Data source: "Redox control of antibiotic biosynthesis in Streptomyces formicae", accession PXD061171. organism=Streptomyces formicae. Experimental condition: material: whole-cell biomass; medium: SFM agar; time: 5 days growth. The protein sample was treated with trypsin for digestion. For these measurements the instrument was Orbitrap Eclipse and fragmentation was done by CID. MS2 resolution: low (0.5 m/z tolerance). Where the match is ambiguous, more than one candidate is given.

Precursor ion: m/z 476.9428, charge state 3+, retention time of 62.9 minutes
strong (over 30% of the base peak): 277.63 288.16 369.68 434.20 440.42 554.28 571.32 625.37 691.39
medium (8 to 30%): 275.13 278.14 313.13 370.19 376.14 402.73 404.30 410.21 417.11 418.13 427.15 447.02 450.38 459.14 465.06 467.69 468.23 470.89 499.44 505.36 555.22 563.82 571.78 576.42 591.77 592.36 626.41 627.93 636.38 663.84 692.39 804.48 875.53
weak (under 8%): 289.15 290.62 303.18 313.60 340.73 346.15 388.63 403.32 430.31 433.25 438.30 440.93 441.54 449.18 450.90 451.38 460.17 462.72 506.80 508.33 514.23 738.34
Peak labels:
288.16 → y2
417.11 → y3
554.28 → y4
277.63 → y4²⁺
625.37 → y5
313.13 → y5²⁺
738.34 → y6
369.68 → y6²⁺
427.15 → y7²⁺
462.72 → y8²⁺
404.30 → b1
505.36 → b2
576.42 → b3
691.39 → b4
804.48 → b5
402.73 → b5²⁺
875.53 → b6
438.30 → b6²⁺
506.80 → b7²⁺
571.32 → b8²⁺
627.93 → b9²⁺
470.89 → parent-H2O³⁺
555.22 → y4+i
626.41 → y5+i
692.39 → b4+i
Candidate peptides:
1) (+304.21)-VTADIAHELR: 99%
Mods: a TMTpro tag on the N-terminus
Molecular formula: C56[13C]7H106N16[15N]2O19
Intensity explained: 55%
Measured neutral mass: 1427.807 Da
Order not shown by the fragments: none